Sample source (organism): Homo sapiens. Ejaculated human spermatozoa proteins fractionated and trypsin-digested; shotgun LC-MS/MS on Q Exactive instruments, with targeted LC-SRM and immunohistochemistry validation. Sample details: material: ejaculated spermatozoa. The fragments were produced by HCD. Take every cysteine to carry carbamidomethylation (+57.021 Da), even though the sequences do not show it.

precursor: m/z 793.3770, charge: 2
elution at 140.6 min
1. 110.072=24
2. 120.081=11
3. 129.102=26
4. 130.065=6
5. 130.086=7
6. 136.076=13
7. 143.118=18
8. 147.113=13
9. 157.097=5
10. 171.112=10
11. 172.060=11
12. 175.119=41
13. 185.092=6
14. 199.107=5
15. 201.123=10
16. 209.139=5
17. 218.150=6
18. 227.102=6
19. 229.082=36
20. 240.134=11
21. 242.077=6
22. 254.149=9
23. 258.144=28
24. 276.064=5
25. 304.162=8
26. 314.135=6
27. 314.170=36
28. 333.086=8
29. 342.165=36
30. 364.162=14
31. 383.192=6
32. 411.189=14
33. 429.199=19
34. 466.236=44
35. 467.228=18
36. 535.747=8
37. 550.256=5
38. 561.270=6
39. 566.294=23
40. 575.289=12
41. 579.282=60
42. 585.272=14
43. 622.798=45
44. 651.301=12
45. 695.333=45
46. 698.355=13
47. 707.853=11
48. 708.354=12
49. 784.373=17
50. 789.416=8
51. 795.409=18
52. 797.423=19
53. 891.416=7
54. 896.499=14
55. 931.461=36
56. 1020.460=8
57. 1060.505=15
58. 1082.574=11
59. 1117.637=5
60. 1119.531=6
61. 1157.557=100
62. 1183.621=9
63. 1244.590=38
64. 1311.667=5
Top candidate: [Carbamyl]-QGLSPEHVEVYER [very likely]
Modified residues: carbamylation on the N-terminus; Monoisotopic mass: 1584.7532 Da; Mass error: -8.7 ppm; Share of listed intensity explained: 62%; Cleavages seen: 10 of 12; Protein match: Protamine-2 (PRM2, P04554); Protein positions: 34-46; Protein's organism: Homo sapiens; Precursor neutral mass: 1584.739 Da; Order not fixed by the main ion series: G2-L3, H7-V8
Peak labels: 110.072 -> immonium H, 136.076 -> immonium Y, 143.118 -> int. GL-CO, 157.097 -> int. SP-CO, 171.112 -> int. GL, 175.119 -> y1, 185.092 -> int. SP, 199.107 -> int. PE-CO, 201.123 -> int. LS, 227.102 -> int. PE, 240.134 -> int. GLS-H2O, 258.144 -> int. GLS, 304.162 -> y2, 314.135 -> int. SPE, 364.162 -> int. PEH, 466.236 -> y7++, 467.228 -> y3, 566.294 -> y4, 579.282 -> y9++, 622.798 -> y10++, 695.333 -> y5, 707.853 -> y12++, 708.354 -> y12++ 13C, 784.373 -> p-H2O++, 931.461 -> y7, 1020.460 -> b9, 1060.505 -> y8, 1119.531 -> b10, 1157.557 -> y9, 1244.590 -> y10